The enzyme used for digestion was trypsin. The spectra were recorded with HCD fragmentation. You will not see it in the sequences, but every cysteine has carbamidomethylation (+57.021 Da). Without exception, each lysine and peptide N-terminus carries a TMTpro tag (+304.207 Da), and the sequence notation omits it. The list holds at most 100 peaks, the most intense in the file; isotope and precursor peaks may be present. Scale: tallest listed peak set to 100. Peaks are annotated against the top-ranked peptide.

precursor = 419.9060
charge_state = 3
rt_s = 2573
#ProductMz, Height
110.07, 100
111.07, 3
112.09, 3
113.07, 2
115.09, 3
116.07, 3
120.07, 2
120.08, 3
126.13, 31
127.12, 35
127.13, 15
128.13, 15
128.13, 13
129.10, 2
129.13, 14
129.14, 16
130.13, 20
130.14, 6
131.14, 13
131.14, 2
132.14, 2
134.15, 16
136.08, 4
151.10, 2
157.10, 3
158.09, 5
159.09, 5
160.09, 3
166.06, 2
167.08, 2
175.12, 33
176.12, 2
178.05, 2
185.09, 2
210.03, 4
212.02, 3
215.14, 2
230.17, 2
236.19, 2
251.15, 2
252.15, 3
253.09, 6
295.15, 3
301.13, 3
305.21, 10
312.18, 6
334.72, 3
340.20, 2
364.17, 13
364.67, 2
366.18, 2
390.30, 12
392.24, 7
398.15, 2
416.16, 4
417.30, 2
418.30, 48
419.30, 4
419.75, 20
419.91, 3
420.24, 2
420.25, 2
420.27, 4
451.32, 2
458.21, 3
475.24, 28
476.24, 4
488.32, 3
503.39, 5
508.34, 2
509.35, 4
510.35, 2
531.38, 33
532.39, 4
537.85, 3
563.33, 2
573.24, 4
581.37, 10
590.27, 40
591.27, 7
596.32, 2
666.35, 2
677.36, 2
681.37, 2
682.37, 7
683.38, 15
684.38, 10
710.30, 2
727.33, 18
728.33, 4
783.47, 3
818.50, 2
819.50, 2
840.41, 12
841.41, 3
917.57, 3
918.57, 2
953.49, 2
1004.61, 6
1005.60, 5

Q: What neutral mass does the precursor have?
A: Multiplying (m/z − 1.00728) by 3 gives a neutral mass of 1256.696 Da.

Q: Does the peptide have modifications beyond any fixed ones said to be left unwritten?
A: No modifications to list.

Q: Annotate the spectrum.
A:
- 175.12: y1 +R
- 312.18: y2 +H
- 475.24: y3 +Y
- 590.27: y4 +D
- 727.33: y5 +H
- 364.17: y5²⁺
- 840.41: y6 +L
- 418.30: b1 +L
- 531.38: b2 +L
- 334.72: b3²⁺ +H
- 783.47: b4 +D
- 392.24: b4²⁺
- 158.09: y1-NH3
- 295.15: y2-NH3
- 458.21: y3-NH3
- 573.24: y4-NH3
- 710.30: y5-NH3
- 390.30: a1
- 503.39: a2
- 419.91: precursor³⁺
- 251.15: int LH
- 253.09: int HD
- 301.13: int YH
- 366.18: int LHD
- 416.16: int HDY
- 110.07: immonium H
- 112.09: immonium R-NH3
- 136.08: immonium Y
- 305.21: whole tag
- 126.13: tag reporter
- 127.12: tag reporter
- 127.13: tag reporter
- 128.13: tag reporter
- 128.13: tag reporter
- 129.13: tag reporter
- 129.14: tag reporter
- 130.13: tag reporter
- 130.14: tag reporter
- 131.14: tag reporter
- 131.14: tag reporter
- 132.14: tag reporter
- 134.15: tag reporter
- 111.07: immonium H iso1
- 176.12: y1 iso1
- 364.67: y5²⁺ iso1
- 419.30: b1 iso1
- 420.24: precursor³⁺ iso1
- 476.24: y3 iso1
- 532.39: b2 iso1
- 591.27: y4 iso1
- 728.33: y5 iso1
- 841.41: y6 iso1

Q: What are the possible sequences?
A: {"LLHDYHR": "very strong"}

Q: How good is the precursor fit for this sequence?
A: Calc. m/z 419.9056, error +0.9 ppm.